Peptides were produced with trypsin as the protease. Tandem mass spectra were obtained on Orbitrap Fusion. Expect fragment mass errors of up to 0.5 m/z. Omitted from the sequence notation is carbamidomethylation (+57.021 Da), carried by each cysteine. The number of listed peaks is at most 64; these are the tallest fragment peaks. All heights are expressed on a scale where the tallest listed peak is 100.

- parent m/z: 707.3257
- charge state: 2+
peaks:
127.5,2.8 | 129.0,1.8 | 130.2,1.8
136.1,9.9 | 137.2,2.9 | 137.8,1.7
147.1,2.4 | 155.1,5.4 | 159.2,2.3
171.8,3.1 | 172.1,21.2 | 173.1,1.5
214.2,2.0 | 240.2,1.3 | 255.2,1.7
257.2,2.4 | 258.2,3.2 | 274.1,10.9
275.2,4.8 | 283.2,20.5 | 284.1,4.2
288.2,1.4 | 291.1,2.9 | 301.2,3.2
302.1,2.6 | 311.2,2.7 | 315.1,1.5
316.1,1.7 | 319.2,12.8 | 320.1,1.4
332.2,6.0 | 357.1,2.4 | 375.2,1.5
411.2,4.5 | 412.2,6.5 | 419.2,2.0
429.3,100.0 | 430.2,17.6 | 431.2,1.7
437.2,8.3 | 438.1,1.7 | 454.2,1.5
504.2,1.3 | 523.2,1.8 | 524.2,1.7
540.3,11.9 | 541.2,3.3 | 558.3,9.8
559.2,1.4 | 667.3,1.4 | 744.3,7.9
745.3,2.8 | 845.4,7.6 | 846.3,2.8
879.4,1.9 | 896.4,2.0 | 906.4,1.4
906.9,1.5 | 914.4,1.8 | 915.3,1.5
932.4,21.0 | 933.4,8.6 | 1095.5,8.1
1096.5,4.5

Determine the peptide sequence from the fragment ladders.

Neutral precursor mass: 1412.637 Da, from m/z 707.3257 at charge 2+.

Beginning at water plus a proton (19.018), read the y ions from the C-terminus:
y1 147.1: +128.1 = K/Q
y2 275.2: +128.1 = K/Q
y3 332.2: +57.0 = G
y4 429.3: +97.1 = P
y5 558.3: +129.0 = E
y6 744.3: +186.0 = W
y7 845.4: +101.1 = T
y8 932.4: +87.0 = S
y9 1095.5: +163.1 = Y
The whole peptide (MH+) lies 318.1 above the last y ion, matching a gap of unknown composition

Reading the b ions from the N-terminus, with a proton (1.007) as the start:
b2 172.1: +171.1 = a gap (could be G + N, in either order)
b3 319.2: +147.1 = F

What the steps support is (171.1 Da)FYSTWEPG(K/Q)(K/Q); they leave the rest open.

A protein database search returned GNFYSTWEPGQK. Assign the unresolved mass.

GN accounts for the 171.1 gap (calc. 171.064).
Whole peptide: calculated 1412.636 Da, measured 1412.637.

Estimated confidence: 0.99
Annotated peaks: y1 147.1, y2 275.2, y3 332.2, y4 429.3, y5 558.3, y6 744.3, y7 845.4, y8 932.4, y9 1095.5, b2 172.1, b3 319.2, y2-H2O 257.2, y2-NH3 258.2, y4-H2O 411.2, y4-NH3 412.2, y5-H2O 540.3, b2-NH3 155.1, b3-H2O 301.2, a3 291.1, immonium Y 136.1, immonium W 159.2, y4 M+1 430.2, y5 M+1 559.2, y6 M+1 745.3, y7 M+1 846.3, y8 M+1 933.4, y9 M+1 1096.5